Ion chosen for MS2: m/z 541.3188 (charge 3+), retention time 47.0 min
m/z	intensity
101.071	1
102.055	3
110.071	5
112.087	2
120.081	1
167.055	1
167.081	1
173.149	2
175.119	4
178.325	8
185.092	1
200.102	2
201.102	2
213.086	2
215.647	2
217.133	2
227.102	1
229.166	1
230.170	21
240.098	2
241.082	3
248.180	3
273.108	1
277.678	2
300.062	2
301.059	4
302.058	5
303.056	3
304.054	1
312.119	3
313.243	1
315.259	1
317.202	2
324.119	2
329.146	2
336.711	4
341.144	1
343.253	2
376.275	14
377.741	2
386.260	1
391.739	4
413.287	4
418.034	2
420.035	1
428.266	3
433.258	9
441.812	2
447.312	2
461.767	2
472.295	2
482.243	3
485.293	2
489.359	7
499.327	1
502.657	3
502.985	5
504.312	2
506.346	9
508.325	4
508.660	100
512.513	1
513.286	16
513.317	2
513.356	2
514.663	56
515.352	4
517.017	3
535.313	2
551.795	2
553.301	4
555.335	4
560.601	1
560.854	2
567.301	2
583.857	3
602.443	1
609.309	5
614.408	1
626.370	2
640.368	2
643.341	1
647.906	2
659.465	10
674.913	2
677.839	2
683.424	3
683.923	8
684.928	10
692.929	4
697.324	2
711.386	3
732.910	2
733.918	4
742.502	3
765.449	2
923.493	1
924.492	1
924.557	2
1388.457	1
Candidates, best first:
1. (tmt)-GPEIRT(ph)GLIK(tmt)	99%
Mods: a TMT 6/10/11-plex tag on the N-terminus, phosphorylation on T6 and a TMT 6/10/11-plex tag on K10
Chemical formula: C64[13C]8H127N16[15N]2O21P
Calculated mass: 1620.9370 Da
Precursor error: -1.5 ppm
Intensity explained: 47%
From protein: Pyruvate kinase PKM (Pkm, P52480)
Position in protein: 116-125
Order not fixed by the main ion series: G1-E3
Marked peaks: {"508.660": "parent-H3PO4+++", "230.170": "whole tag", "513.286": "b3", "376.275": "y1", "659.465": "y4", "433.258": "b6-H3PO4++", "506.346": "y7-H3PO4++", "489.359": "y2", "555.335": "y7++", "391.739": "b5++", "742.502": "y5-H3PO4", "102.055": "immonium E", "482.243": "b6++", "535.313": "parent-H2O+++", "485.293": "a3", "567.301": "b8++", "461.767": "b7-H3PO4++", "626.370": "b4", "112.087": "immonium R-NH3", "765.449": "b5-NH3", "602.443": "y3", "227.102": "internal-PE"}

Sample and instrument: Taxonomy: Mus musculus. Recorded for this sample: strain: C57BL/6J; material: quadriceps muscle; extract: TiO2 phosphopeptide enrichment (acetyl-lysine flow-through); sex: female; mixed groups: young, aged, aged + Corylin, pooled reference. Protein cleavage by trypsin. Measurements were performed with Orbitrap Fusion Lumos as the instrument.